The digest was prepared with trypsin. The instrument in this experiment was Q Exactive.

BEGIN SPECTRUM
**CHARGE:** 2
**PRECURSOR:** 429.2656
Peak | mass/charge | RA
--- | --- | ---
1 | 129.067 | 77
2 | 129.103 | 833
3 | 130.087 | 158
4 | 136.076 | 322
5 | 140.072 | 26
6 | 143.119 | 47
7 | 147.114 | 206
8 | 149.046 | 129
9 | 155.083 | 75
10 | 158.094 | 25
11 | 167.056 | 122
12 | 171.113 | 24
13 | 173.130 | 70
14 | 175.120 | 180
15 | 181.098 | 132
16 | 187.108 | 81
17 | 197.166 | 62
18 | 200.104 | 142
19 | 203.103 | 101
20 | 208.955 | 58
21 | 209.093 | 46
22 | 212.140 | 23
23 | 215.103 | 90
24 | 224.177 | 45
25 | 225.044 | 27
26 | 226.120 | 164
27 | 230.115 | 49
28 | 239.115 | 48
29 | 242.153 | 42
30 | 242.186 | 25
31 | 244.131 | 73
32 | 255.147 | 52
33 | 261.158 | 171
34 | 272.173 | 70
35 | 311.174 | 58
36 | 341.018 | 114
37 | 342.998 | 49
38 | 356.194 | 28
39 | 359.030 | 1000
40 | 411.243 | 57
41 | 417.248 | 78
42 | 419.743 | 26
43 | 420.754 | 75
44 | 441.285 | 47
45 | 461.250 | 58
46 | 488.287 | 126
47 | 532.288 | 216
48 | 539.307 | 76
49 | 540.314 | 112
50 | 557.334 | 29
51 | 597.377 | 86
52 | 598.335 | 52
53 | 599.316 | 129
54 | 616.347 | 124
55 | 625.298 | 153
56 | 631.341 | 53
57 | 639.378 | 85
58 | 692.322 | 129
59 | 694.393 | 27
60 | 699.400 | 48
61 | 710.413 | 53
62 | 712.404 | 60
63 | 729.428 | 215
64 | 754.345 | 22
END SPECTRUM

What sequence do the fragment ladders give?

With m/z 429.2656 and charge 2+, the precursor has a neutral mass of 856.517 Da.

y ladder, starting at 19.018 for water plus a proton, read from the C-terminus:
y1 147.114: +128.096 = K
y2 261.158: +114.044 = N
y(n) 417.248: +156.090 = maybe R, or G + V; order not shown
y(n) 488.287: +71.039 = A
y(n) 616.347: +128.060 = Q
y(n) 729.428: +113.081 = L/I
Last y -> MH+ (whole peptide): 128.10 = K

b ladder as read from the N-terminus, with a proton (1.007) as the base:
b2 242.186: +241.179 = maybe K + L/I; order not shown
b4 441.285: +199.099 = maybe A + Q; order not shown
b(n) 597.377: +156.092 = maybe R, or G + V; order not shown
The last b ion falls 242.14 short of MH+ minus water, which corresponds to maybe E + L/I, or K + N; order not shown

Result: KLQA[gap 156.092]NK, incomplete where a mass is shown. L is written for L/I.

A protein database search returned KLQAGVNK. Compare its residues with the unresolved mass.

156.092 = GV (calculated 156.090)
Whole peptide: calculated 856.513 Da, measured 856.517.

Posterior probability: 0.99
Annotation:
129.103,y1-18
729.428,y7
147.114,y1
261.158,y2
130.087,y1-17
599.316,y6-17
488.287,y5
616.347,y6
597.377,b6
417.248,y4
420.754,p-17^2
244.131,y2-17
712.404,y7-17
441.285,b4
224.177,b2-18
356.194,internal QAGV
694.393,b7-17
242.186,b2
212.140,b4-18^2